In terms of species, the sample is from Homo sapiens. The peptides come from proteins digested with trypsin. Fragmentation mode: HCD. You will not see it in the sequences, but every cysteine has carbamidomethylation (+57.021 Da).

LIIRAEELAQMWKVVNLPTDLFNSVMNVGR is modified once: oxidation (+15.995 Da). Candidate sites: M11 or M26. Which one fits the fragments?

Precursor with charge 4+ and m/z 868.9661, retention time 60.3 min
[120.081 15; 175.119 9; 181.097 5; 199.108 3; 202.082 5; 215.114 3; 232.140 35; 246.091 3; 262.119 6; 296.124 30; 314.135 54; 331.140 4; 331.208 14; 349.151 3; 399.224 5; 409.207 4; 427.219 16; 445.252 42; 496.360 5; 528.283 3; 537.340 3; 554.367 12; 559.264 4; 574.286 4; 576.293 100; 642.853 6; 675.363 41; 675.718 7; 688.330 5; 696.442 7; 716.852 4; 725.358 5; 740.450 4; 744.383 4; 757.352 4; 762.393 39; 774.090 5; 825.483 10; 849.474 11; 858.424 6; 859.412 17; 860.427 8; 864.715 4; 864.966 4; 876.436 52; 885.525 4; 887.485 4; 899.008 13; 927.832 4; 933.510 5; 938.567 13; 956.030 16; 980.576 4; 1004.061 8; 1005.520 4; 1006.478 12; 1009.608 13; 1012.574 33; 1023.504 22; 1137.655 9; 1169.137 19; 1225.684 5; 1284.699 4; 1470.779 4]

With the modification on M11 there is a fit to y5 at 576.293, y6 at 675.363 and y8 at 876.436; with it on M26 there is not. Position of the modification: M11. Written out: LIIRAEELAQM(ox)WKVVNLPTDLFNSVMNVGR.

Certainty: high, 99%
What each peak is: 120.081 [imm F]; 175.119 [y1]; 181.097 [int PT-H2O]; 199.108 [int PT]; 202.082 [int NS]; 215.114 [y2-NH3]; 232.140 [y2]; 246.091 [int MN]; 262.119 [int FN]; 296.124 [int PTD-H2O]; 314.135 [int PTD]; 331.140 [int FNS-H2O]; 331.208 [y3]; 349.151 [int FNS]; 427.219 [int LPTD]; 445.252 [y4]; 496.360 [b4]; 559.264 [y5-NH3]; 574.286 [int PTDLF]; 576.293 [y5]; 642.853 [b11(2+)]; 675.363 [y6]; 688.330 [int PTDLFN]; 696.442 [b6]; 716.852 [y13-NH3(2+)]; 725.358 [y13(2+)]; 744.383 [y7-H2O]; 762.393 [y7]; 825.483 [b7]; 849.474 [b14(2+)]; 858.424 [y8-H2O]; 859.412 [y8-NH3]; 864.715 [prec-NH3(4+)]; 864.966 [prec-NH3(4+)+i]; 876.436 [y8]; 899.008 [b15(2+)]; 933.510 [b24(3+)]; 938.567 [b8]; 956.030 [b16(2+)]; 1004.061 [b17-NH3(2+)]; 1006.478 [y9-NH3]; 1009.608 [b9]; 1012.574 [b17(2+)]; 1023.504 [y9]; 1137.655 [b10]; 1169.137 [b20(2+)]; 1225.684 [b21(2+)]; 1284.699 [b11]; 1470.779 [b12]